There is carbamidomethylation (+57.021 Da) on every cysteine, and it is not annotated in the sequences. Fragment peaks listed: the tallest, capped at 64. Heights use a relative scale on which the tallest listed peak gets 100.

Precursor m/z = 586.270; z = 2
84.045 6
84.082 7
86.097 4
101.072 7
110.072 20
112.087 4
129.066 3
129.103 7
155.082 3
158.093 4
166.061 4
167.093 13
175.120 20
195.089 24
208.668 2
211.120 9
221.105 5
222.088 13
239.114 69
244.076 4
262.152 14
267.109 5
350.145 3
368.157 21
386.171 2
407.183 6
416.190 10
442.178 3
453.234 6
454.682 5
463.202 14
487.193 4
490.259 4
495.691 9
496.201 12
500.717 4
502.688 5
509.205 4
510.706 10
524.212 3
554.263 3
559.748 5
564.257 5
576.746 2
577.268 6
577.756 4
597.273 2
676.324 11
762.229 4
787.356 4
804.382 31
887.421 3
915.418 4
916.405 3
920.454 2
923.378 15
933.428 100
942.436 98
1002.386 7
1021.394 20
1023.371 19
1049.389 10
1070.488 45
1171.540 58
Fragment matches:
y1: 175.120
y6: 676.324
y7: 804.382
y8: 933.428
y9: 1070.488
b2: 239.114
b3: 368.157
y1-NH3: 158.093
y7-NH3: 787.356
y8-H2O: 915.418
y8-NH3: 916.405
b2-H2O: 221.105
b3-H2O: 350.145
a2: 211.120
precursor-H2O²⁺: 577.268
precursor-NH3²⁺: 577.756
precursor: 1171.540
internal HE: 267.109
imm(E-H2O): 84.045
imm(Q): 101.072
imm(H): 110.072
imm(R-NH3): 112.087
Best hit: THEQTT(+27.99)AAER, tentative; alternatively THEQT(+27.99)TAAER, doubtful
Same sequence; the site is what is uncertain.

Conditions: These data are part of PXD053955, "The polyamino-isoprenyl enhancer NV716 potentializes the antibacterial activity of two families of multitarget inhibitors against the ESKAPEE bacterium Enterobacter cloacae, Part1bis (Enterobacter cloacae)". In terms of species, the sample is from Enterobacter cloacae. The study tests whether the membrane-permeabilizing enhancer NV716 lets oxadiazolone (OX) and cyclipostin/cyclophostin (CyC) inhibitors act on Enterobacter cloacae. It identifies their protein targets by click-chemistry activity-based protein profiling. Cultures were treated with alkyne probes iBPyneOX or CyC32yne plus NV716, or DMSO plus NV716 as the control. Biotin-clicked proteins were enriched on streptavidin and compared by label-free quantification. Recorded for this sample: strain: ATCC 23355; material: cell lysate; extract: streptavidin enrichment of click-labelled proteins. Proteolysis was carried out with trypsin. For these measurements the instrument was Q Exactive Plus. Note that fragments of known charge are reported as if singly charged.